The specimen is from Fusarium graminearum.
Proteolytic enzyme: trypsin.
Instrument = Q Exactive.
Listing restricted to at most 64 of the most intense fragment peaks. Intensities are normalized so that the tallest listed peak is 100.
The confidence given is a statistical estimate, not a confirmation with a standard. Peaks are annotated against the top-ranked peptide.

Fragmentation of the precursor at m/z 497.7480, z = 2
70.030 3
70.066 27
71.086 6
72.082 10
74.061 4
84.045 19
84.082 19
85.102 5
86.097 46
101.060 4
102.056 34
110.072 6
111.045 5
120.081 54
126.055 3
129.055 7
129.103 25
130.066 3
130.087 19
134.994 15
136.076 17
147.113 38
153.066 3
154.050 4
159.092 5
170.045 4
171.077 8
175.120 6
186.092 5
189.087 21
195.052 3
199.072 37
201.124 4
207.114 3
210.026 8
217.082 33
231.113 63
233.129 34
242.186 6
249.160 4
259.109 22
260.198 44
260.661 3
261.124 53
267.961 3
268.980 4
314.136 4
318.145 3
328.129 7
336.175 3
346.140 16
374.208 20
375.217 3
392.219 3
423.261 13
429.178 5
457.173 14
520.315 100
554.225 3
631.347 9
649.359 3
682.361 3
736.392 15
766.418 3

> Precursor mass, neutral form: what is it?
Neutral mass = 2 × (m/z − 1.00728) = 993.481 Da.

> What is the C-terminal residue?
Lysine, K.

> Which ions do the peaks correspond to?
147.113 y1 +K, 260.198 y2 +L, 423.261 y3 +Y, 520.315 y4 +P, 260.661 y4^2, 649.359 y5 +E, 736.392 y6 +S, 259.109 b2 +(pyro)-QF, 346.140 b3 +S, 129.103 y1-H2O, 130.087 y1-NH3, 242.186 y2-H2O, 631.347 y5-H2O, 328.129 b3-H2O, 457.173 b4-H2O, 554.225 b5-H2O, 84.045 a1, 231.113 a2, 318.145 a3, 189.087 internal SE-CO, 199.072 internal SE-H2O, 217.082 internal SE, 233.129 internal PY-CO, 261.124 internal PY, 314.136 internal SEP, 374.208 internal PYL, 70.066 imm(P), 84.082 imm(K-NH3), 86.097 imm(L/I), 102.056 imm(E), 120.081 imm(F), 136.076 imm(Y)

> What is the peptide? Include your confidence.
(pyro)-QFSEPYLK - 99%

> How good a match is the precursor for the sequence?
The calculated m/z is 497.7477, so the error is +0.7 ppm.

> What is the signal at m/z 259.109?
The peak at m/z 259.109 is assigned to b2, which represents the first 2 residues (QF), charge 1+.